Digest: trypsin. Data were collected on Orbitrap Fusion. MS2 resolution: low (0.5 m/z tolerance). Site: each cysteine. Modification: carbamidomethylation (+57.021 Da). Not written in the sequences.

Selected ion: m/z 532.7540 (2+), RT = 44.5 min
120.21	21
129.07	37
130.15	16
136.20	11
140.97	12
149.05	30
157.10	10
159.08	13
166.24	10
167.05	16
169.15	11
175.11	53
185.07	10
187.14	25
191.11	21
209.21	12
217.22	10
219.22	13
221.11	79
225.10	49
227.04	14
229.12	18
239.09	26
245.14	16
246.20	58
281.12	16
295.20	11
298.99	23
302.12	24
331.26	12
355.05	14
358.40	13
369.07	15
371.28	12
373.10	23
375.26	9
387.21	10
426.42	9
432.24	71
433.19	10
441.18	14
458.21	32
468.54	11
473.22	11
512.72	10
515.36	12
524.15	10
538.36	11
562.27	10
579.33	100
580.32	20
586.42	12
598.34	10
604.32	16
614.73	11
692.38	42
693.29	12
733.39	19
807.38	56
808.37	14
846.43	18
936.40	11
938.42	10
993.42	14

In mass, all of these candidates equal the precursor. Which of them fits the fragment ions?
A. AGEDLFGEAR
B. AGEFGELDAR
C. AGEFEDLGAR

A = AGEDLFGEAR.

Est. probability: 99%
Peak identities: imm. F = 120.21; b2 = 129.07; y1-H2O = 157.10; y1 = 175.11; y2-NH3 = 229.12; y2 = 246.20; b4-H2O = 355.05; b4 = 373.10; y3 = 375.26; y4 = 432.24; y4 iso1 = 433.19; y5-NH3 = 562.27; y5 = 579.33; y5 iso1 = 580.32; y6 = 692.38; y6 iso1 = 693.29; y7 = 807.38; y7 iso1 = 808.37; y8 = 936.40; y9 = 993.42